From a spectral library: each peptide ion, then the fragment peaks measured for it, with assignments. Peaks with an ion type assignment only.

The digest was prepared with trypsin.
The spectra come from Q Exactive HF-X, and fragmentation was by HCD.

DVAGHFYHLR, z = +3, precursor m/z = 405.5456
- 110.073 35 "H immonium"
- 120.083 9 "F immonium"
- 136.078 5 "Y immonium"
- 158.095 1 "y1-NH3+"
- 167.095 3 "int. GH-CO"
- 175.121 14 "y1+"
- 187.110 100 "a2+"
- 195.091 12 "int. GH"
- 215.106 13 "b2+"
- 257.143 3 "int. HF-CO"
- 266.129 19 "int. AGH"
- 285.139 4 "int. HF"
- 288.207 6 "y2+"
- 301.134 1 "int. YH"
- 334.180 1 "y8+++"
- 342.160 3 "int. GHF"
- 368.205 1 "y5++"
- 408.240 1 "y3-NH3+"
- 413.199 4 "int. AGHF"
- 425.269 10 "y3+"
- 436.736 25 "y6++"
- 465.247 13 "y7++"
- 500.766 30 "y8++"
- 588.334 26 "y4+"
- 718.378 2 "y5-NH3+"
- 735.404 36 "y5+"
- 872.460 1 "y6+"
Probability correct: 99%

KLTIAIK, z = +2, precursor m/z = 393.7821
- 101.109 4 "a1+"
- 129.104 100 "y1-H2O+"
- 130.088 32 "y1-NH3+"
- 130.106 4 "y1-H2O+ M+1"
- 147.115 48 "y1+"
- 224.180 2 "b2-H2O+"
- 225.163 5 "b2-NH3+"
- 242.190 7 "b2+"
- 260.200 12 "y2+"
- 286.180 14 "int. TIA"
- 310.217 5 "int. LTI-H2O"
- 328.228 2 "int. LTI"
- 331.239 11 "y3+"
- 385.268 26 "precursor-NH3++"
- 399.266 14 "int. LTIA"
- 444.325 5 "y4+"
- 456.320 2 "b4+"
- 499.367 2 "a5+"
- 509.357 3 "b5-H2O+"
- 510.337 8 "b5-NH3+"
- 527.363 10 "b5+"
- 545.374 37 "y5+"
- 640.447 7 "b6+"
- 658.459 33 "y6+"
Probability correct: 98%

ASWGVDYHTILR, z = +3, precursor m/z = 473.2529
- 110.073 19 "H immonium"
- 129.104 37 "int. GV-CO"
- 131.083 32 "a2+"
- 136.077 18 "Y immonium"
- 141.068 5 "b2-H2O+"
- 157.099 9 "int. GV"
- 159.079 51 "b2+"
- 159.094 100 "W immonium"
- 175.122 29 "y1+"
- 197.131 5 "int. TI-H2O"
- 215.142 14 "int. TI"
- 244.111 12 "int. WG"
- 246.127 19 "int. SW-CO"
- 272.128 11 "int. GVD"
- 274.121 10 "int. SW"
- 288.208 8 "y2+"
- 301.134 6 "int. YH"
- 311.200 9 "y5-H2O++"
- 320.206 12 "y5++"
- 327.147 5 "b3-H2O+"
- 331.147 5 "int. SWG"
- 392.731 8 "y6-H2O++"
- 401.293 11 "y3+"
- 401.738 25 "y6++"
- 450.249 12 "y7-H2O++"
- 459.252 20 "y7++"
- 502.342 38 "y4+"
- 508.786 12 "y8++"
- 528.291 11 "y9-H2O++"
- 537.298 63 "y9++"
- 621.826 25 "y10-NH3++"
- 630.344 15 "y10++"
- 639.403 28 "y5+"
- 673.861 4 "y11++"
- 802.469 17 "y6+"
- 917.495 27 "y7+"
- 1073.583 12 "y9+"
Probability correct: 99%

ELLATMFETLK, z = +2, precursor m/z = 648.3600
- 102.057 5 "a1+"
- 104.055 3 "M immonium"
- 120.083 13 "F immonium"
- 129.104 7 "y1-H2O+"
- 130.088 4 "y1-NH3+"
- 145.099 4 "int. AT-CO"
- 147.115 11 "y1+"
- 157.136 9 "int. LA-CO"
- 173.095 4 "int. AT"
- 185.131 10 "int. LA"
- 199.183 5 "int. LL-CO"
- 205.102 2 "int. TM-CO"
- 215.142 100 "a2+"
- 225.127 16 "b2-H2O+"
- 227.179 4 "int. LL"
- 233.099 3 "int. TM"
- 243.138 67 "b2+"
- 260.201 7 "y2+"
- 268.168 4 "int. LAT-H2O"
- 277.121 3 "int. FE"
- 279.120 2 "int. MF"
- 286.180 4 "int. LAT"
- 298.218 2 "int. LLA"
- 338.213 34 "b3-H2O+"
- 356.223 15 "b3+"
- 361.250 19 "y3+"
- 378.170 5 "int. FET"
- 380.167 2 "int. TMF"
- 408.162 2 "int. MFE"
- 409.250 6 "b4-H2O+"
- 427.263 4 "b4+"
- 461.745 8 "y8-H2O++"
- 472.282 3 "y4-H2O+"
- 490.296 10 "y4+"
- 509.211 2 "int. TMFE"
- 510.300 6 "b5-H2O+"
- 518.285 5 "y9-H2O++"
- 637.366 27 "y5+"
- 641.337 2 "b6-H2O+"
- 768.408 30 "y6+"
- 851.444 4 "y7-H2O+"
- 869.456 64 "y7+"
- 922.486 11 "y8-H2O+"
- 940.494 58 "y8+"
- 1035.568 6 "y9-H2O+"
- 1053.580 37 "y9+"
Probability correct: 99%

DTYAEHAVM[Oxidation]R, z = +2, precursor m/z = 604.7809
- 102.057 7 "E immonium"
- 110.073 18 "H immonium"
- 112.088 7 "R-NH3 immonium"
- 136.078 94 "Y immonium"
- 158.095 12 "y1-NH3+"
- 175.121 100 "y1+"
- 189.090 19 "a2+"
- 199.075 8 "b2-H2O+"
- 217.085 29 "b2+"
- 283.169 9 "y5-CH4SO++"
- 315.166 21 "y5++"
- 322.160 6 "y2+"
- 357.230 6 "y3-CH4SO+"
- 362.140 37 "b3-H2O+"
- 379.691 8 "y6++"
- 380.148 20 "b3+"
- 383.210 7 "y7-CH4SO++"
- 415.210 17 "y7++"
- 421.229 7 "y3+"
- 428.268 16 "y4-CH4SO+"
- 451.188 18 "b4+"
- 464.742 21 "y8-CH4SO++"
- 492.265 31 "y4+"
- 496.743 43 "y8++"
- 515.270 9 "y9-CH4SO++"
- 547.269 16 "y9++"
- 565.330 38 "y5-CH4SO+"
- 572.779 80 "precursor-CH4SO++"
- 580.237 15 "b5+"
- 595.776 20 "precursor-H2O++"
- 629.326 37 "y5+"
- 689.298 6 "a6+"
- 694.373 30 "y6-CH4SO+"
- 717.299 6 "b6+"
- 758.373 27 "y6+"
- 765.410 30 "y7-CH4SO+"
- 788.336 6 "b7+"
- 829.410 29 "y7+"
- 928.471 12 "y8-CH4SO+"
- 992.470 9 "y8+"
Probability correct: 99%